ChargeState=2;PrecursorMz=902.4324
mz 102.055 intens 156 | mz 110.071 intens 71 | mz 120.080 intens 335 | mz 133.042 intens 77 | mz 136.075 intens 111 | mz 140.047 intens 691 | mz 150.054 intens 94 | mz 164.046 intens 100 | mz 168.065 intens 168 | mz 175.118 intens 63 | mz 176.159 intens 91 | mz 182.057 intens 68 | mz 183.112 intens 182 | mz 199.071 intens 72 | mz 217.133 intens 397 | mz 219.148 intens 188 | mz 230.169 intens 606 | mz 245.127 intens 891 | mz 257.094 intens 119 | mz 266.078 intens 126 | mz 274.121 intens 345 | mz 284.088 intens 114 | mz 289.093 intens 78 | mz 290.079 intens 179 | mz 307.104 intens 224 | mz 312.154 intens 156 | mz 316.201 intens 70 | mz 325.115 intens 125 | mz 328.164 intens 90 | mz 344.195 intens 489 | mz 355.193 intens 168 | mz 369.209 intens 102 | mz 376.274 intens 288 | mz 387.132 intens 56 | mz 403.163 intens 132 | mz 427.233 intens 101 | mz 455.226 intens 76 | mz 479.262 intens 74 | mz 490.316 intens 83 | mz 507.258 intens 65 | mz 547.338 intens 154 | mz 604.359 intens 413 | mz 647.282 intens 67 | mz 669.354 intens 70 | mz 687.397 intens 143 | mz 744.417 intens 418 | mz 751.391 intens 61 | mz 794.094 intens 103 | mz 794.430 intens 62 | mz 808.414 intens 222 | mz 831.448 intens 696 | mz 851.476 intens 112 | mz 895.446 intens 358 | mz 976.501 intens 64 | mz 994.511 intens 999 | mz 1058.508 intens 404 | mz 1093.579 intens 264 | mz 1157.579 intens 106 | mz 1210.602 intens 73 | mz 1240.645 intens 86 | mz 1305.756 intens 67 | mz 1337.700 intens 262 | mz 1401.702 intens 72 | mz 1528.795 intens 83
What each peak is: E immonium at 102.06, F immonium at 120.08, C(cam) immonium at 133.04, Y immonium at 136.08, intact tag at 230.17, b2+ at 274.12, int. PFV at 344.20, y1+ at 376.27, int. C[+57.0215]EP at 387.13, b3+ at 403.16, y2+ at 490.32, int. PFVY at 507.26, y3+ at 547.34, y4+ at 604.36, b5+ at 647.28, y5-CH4SO+ at 687.40, y6-CH4SO+ at 744.42, y5+ at 751.39, y6+ at 808.41, y7-CH4SO+ at 831.45, y7+ at 895.45, y8-CH4SO+ at 994.51, y8+ at 1058.51, y9-CH4SO+ at 1093.58, y9+ at 1157.58, y10-CH4SO+ at 1240.65, y11-CH4SO+ at 1337.70, y11+ at 1401.70
Best hit: LC[+57.0215]EPFVYSGM[+15.9949]GGNK[+229.1629]
How sure: 99%
PTMs: carbamidomethylation on C2, oxidation on M10 and a TMT 6/10/11-plex tag on K14 | Formula: C76[13C]4H123N18[15N]O24S2 | Precursor mass error: -1.8 ppm | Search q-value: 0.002 | Protein match: BPTI/Kunitz inhibitor domain-containing protein (NEMVEDRAFT_v1g49454, A7SCV2) | Observed mass: 1802.850 Da | Stretches of unproven order: L1-C2, P4-F5

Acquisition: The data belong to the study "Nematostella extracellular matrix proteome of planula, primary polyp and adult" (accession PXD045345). Species of origin: Nematostella vectensis. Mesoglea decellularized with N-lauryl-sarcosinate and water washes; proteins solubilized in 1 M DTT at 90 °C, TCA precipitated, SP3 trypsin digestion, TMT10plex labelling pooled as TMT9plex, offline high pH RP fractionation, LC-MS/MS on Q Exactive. Sample details: material: decellularized mesoglea (extracellular matrix). Protein cleavage by trypsin. Instrument used: Q Exactive.